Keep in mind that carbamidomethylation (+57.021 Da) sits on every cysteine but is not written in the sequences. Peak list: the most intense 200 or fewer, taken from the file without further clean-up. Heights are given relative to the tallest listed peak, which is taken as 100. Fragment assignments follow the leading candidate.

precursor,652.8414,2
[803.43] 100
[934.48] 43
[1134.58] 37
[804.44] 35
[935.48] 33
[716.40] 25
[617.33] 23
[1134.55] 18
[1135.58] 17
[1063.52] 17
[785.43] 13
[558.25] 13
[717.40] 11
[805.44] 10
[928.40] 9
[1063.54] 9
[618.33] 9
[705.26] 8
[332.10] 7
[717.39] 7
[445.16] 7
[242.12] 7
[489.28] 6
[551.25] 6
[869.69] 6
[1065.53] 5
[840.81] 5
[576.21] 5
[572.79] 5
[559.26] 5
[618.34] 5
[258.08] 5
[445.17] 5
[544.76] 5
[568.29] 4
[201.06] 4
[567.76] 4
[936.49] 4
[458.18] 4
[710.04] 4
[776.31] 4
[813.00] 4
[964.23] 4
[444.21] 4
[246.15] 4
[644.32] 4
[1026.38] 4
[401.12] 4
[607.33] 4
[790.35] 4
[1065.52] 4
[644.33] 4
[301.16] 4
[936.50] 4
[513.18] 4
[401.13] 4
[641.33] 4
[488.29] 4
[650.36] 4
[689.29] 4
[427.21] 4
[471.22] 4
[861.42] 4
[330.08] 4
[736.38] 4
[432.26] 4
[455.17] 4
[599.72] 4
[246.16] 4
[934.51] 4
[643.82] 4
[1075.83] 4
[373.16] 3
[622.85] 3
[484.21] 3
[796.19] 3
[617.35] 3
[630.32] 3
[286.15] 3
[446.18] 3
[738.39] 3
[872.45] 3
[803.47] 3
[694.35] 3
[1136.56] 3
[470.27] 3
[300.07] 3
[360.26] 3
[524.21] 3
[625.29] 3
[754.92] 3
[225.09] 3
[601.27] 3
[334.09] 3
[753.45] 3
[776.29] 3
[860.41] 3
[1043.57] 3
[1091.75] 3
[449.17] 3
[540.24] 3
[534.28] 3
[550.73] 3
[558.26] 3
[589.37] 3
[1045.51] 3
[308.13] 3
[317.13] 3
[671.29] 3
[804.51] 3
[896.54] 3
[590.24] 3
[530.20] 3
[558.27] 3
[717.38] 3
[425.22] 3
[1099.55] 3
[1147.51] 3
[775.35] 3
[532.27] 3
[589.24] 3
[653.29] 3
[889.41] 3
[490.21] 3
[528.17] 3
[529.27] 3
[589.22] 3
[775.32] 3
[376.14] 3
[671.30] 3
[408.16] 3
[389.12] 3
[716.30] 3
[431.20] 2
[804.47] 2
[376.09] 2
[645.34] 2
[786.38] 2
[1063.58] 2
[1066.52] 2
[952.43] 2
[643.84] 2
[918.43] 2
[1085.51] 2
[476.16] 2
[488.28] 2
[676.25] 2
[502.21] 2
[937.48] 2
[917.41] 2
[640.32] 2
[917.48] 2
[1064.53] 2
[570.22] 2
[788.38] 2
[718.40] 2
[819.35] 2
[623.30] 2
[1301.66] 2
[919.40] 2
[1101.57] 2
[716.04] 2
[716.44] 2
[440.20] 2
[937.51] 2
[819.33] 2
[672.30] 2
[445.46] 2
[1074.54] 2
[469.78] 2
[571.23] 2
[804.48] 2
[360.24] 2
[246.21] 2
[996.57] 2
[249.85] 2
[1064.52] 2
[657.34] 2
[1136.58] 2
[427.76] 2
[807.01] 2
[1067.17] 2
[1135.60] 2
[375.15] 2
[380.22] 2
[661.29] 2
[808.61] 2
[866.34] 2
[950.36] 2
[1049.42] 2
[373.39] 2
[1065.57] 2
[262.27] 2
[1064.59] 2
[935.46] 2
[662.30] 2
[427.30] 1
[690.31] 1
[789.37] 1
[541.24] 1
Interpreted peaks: [(246.15, "y2+"), (488.29, "y4+"), (617.33, "y5+"), (716.40, "y6+"), (803.43, "y7+"), (934.48, "y8+"), (1063.52, "y9+"), (1134.58, "y10+"), (242.12, "b3+"), (502.21, "b5+"), (589.24, "b6+"), (785.43, "y7-H2O+"), (917.48, "y8-NH3+"), (1045.51, "y9-H2O+"), (484.21, "b5-H2O+"), (928.40, "b9-H2O+"), (1135.58, "y10+ iso1")]
Top candidate: GIAEMSVEEIVK
How sure: very strong
Elemental formula: C56H97N13O20S
Theoretical neutral mass: 1303.6694 Da
Bonds covered: 8 of 11
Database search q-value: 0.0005
Source protein: Protoporphyrinogen oxidase (F5BT24)
Position in protein: 315-326
Observed mass: 1303.668 Da

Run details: The sample was prepared from Euglena gracilis. Sample conditions: strain: NIES-48; material: cells; treatment: anaerobic (sealed, dark, no shaking, 2 days); medium: nitrogen-free modified Cramer-Myers medium pH 3.5; extract: K-epsilon-GG ubiquitin remnant peptide enrichment; method: timsTOF HT, 60 min gradient, DDA. Digestion enzyme: trypsin. Expect fragment mass errors of up to 0.5 m/z.